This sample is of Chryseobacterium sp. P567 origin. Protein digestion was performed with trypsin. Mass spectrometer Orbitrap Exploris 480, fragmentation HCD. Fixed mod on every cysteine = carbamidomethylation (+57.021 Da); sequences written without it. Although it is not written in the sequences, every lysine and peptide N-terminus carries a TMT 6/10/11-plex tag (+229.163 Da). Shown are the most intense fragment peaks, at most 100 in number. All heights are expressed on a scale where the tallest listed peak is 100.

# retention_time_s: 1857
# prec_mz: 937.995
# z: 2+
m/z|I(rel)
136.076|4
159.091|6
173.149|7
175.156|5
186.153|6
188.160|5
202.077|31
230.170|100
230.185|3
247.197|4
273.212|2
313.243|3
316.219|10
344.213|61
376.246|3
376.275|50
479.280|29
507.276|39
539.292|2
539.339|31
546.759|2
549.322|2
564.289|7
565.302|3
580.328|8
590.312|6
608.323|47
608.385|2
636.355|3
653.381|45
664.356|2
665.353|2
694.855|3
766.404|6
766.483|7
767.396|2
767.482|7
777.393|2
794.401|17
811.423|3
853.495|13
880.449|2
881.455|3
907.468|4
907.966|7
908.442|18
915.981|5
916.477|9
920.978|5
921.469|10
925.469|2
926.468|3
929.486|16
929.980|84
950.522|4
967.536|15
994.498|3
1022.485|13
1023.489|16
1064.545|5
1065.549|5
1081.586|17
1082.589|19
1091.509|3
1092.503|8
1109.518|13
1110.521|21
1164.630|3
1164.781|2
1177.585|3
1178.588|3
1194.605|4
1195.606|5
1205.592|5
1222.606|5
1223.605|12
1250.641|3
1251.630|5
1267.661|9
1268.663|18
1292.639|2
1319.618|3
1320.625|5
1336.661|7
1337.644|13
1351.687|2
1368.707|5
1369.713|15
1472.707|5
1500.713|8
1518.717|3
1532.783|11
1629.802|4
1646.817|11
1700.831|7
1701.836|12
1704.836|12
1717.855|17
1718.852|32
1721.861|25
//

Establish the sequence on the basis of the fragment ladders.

The precursor appears at m/z 937.995 with charge 2+; its neutral mass is 1873.975 Da.

The y series is read from the C-terminus and starts from water plus a proton (19.018):
y1 376.275: +357.257 = K(+229.16)
y2 539.339: +163.064 = Y
y3 653.381: +114.042 = N
y5 853.495: +200.114 = a gap that fits L/I + S, or T + V (order open)
y6 967.536: +114.041 = N
y7 1081.586: +114.050 = N
y8 1267.661: +186.075 = W
y9 1368.707: +101.046 = T
From the final y ion to the whole peptide (MH+): 506.28 = a gap that fits N + Y, after taking off the terminal +229.16 (order open)

The b series goes from the N-terminus, and its starting value is a proton (1.007):
b1 344.213: +343.206 = N with the terminal +229.16
b2 507.276: +163.063 = Y
b3 608.323: +101.047 = T
b4 794.401: +186.078 = W
b5 908.442: +114.041 = N
b6 1022.485: +114.043 = N
b7 1109.518: +87.033 = S
b8 1222.606: +113.088 = L/I
From: last b ion; to: whole peptide (MH+ - H2O); difference: 634.37 = an unresolved gap

Peptide matched to the spectrum: NYTWNNSINYK, computed mass 1873.973 Da. These steps cannot tell L from I.

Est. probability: 99%
Interpreted peaks: [(136.08, "Y immonium"), (159.09, "W immonium"), (230.17, "intact tag"), (316.22, "a1"), (344.21, "b1"), (376.28, "y1"), (479.28, "a2"), (507.28, "b2"), (539.34, "y2"), (580.33, "a3"), (590.31, "b3-H2O"), (608.32, "b3"), (636.36, "y3-NH3"), (653.38, "y3"), (766.40, "a4"), (794.40, "b4"), (853.50, "y5"), (880.45, "a5"), (908.44, "b5"), (929.49, "parent-NH3++"), (950.52, "y6-NH3"), (967.54, "y6"), (994.50, "a6"), (1022.49, "b6"), (1023.49, "b6 M+1"), (1064.55, "y7-NH3"), (1065.55, "y7-NH3 M+1"), (1081.59, "y7"), (1082.59, "y7 M+1"), (1091.51, "b7-H2O"), (1092.50, "b7-NH3"), (1109.52, "b7"), (1194.61, "a8"), (1195.61, "a8 M+1"), (1222.61, "b8"), (1250.64, "y8-NH3"), (1267.66, "y8"), (1319.62, "b9-NH3"), (1320.63, "b9-NH3 M+1"), (1351.69, "y9-NH3"), (1368.71, "y9")]